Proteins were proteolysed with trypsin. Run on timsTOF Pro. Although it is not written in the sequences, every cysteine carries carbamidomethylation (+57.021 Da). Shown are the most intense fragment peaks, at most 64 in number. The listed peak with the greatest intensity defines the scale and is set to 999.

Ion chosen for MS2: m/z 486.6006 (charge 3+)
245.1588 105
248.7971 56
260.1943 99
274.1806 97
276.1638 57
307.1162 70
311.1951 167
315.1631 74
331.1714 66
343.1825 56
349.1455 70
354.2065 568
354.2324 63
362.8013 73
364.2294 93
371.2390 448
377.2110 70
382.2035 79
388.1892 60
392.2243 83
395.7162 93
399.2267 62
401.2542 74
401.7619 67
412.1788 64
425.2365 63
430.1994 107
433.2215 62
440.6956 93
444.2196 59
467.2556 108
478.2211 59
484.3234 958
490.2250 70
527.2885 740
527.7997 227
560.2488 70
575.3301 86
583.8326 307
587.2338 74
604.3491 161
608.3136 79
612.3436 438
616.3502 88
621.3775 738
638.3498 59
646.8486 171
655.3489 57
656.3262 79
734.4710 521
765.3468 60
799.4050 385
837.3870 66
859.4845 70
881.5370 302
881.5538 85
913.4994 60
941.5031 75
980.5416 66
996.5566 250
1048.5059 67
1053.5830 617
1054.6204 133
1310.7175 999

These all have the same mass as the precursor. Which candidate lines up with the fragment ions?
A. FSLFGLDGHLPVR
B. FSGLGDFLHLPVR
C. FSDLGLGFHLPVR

Answer: B
b and y ions that find a matching peak: 6 for A, 12 for B and 6 for C.

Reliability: 99%
Peak identities: 1310.7175 = y12+, 484.3234 = y4+, 527.2885 = y9++, 621.3775 = y5+, 1053.5830 = y9+, 354.2065 = y3-NH3+, 734.4710 = y6+, 371.2390 = y3+, 612.3436 = y11++, 583.8326 = y10++, 881.5370 = y7+, 996.5566 = y8+, 646.8486 = y12-H2O++, 311.1951 = y5++, 604.3491 = y5-NH3+, 575.3301 = y10-NH3++, 315.1631 = int(SGLG), 444.2196 = b5-H2O+